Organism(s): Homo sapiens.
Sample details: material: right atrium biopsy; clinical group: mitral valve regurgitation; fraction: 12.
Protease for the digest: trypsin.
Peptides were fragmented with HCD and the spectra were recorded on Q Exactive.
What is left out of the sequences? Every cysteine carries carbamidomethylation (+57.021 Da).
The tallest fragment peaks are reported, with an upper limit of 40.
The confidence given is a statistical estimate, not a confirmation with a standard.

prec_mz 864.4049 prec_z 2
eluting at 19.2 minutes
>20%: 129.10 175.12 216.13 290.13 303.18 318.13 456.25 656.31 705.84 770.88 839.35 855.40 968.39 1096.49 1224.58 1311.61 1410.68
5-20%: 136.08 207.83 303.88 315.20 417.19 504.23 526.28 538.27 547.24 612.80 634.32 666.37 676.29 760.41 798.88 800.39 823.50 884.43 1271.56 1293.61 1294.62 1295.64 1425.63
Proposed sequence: MWVSKKEYEEDGAR
Probability: 99%
Molecular formula: C75H114N20O25S; Calculated mass: 1726.7985 Da; Mass error: -1.9 ppm; Cleavages seen: 11 of 13; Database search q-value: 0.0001; Species: Homo sapiens; Measured neutral mass: 1726.795 Da; Order not shown by the fragments: E10-D11, G12-A13
Peak annotations:
136.08 → imm. Y
175.12 → y1
216.13 → internal SK
290.13 → a2
303.18 → y3
315.20 → internal VSK
318.13 → b2
417.19 → b3
504.23 → b4
547.24 → y5
612.80 → y10++
656.31 → y11++
676.29 → y6
705.84 → y12++
760.41 → b6
798.88 → y13++
839.35 → y7
855.40 → prec-H2O++
968.39 → y8
1096.49 → y9
1224.58 → y10
1293.61 → y11-H2O
1294.62 → y11-H2O iso1
1311.61 → y11
1410.68 → y12
1425.63 → b11